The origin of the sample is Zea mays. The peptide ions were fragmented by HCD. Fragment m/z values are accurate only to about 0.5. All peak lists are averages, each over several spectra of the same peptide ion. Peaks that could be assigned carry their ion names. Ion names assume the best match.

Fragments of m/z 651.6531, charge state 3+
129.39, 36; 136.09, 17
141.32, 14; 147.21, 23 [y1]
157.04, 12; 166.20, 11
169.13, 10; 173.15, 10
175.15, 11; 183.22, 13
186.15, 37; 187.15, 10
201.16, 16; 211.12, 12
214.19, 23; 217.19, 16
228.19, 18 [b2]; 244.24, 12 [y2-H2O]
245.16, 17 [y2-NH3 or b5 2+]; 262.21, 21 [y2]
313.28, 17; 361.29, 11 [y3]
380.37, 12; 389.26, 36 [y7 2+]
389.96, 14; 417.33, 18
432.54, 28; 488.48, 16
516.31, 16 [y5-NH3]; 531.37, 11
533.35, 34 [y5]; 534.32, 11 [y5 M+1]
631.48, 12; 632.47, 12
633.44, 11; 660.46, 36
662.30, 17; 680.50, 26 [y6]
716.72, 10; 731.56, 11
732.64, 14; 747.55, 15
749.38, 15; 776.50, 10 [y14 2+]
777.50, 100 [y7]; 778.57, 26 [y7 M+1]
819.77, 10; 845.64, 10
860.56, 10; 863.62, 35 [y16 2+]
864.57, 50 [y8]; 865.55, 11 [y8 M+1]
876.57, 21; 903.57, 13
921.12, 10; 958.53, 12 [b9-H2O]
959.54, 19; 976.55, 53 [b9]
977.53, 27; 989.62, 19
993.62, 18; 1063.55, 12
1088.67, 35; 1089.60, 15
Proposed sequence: LNSSSKDEDISPFTAVDK
Est. probability: 0.99
Formula: C83H133N21O33
Order not fixed by the main ion series: L1-N2, S5-D9, T14-A15